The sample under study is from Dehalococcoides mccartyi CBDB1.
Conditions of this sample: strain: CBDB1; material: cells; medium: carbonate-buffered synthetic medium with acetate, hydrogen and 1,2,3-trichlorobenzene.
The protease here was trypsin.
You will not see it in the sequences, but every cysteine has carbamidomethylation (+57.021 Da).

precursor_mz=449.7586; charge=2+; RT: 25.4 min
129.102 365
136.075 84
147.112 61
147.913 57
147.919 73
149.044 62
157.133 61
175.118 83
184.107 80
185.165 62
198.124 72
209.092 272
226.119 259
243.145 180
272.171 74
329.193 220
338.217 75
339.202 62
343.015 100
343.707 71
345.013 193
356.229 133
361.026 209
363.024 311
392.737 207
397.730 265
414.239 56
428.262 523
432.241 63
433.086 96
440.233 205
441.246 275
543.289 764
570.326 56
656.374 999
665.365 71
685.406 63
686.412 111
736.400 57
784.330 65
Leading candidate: NKLDVPGR
Reliability: very strong, 99%
Other candidates: none found
Formula: C38H67N13O12; Calculated monoisotopic mass: 897.5032 Da; Mass error: -0.6 ppm; Matched intensity: 54%; Protein match: Large ribosomal subunit protein uL2 (rplB, Q3ZZM1); Position in protein: 70-77; Organism: Dehalococcoides mccartyi; Measured neutral mass: 897.503 Da; Residues whose order the peaks leave open: P6-G7
Marked peaks: 656.374 = y6 | 543.289 = y5 | 428.262 = y4 | 441.246 = precursor-NH3^2 | 226.119 = b2-NH3 | 329.193 = y3 | 392.737 = y7^2 | 243.145 = b2 | 356.229 = b3 | 175.118 = y1 | 338.217 = b3-H2O | 339.202 = b3-NH3 | 570.326 = b5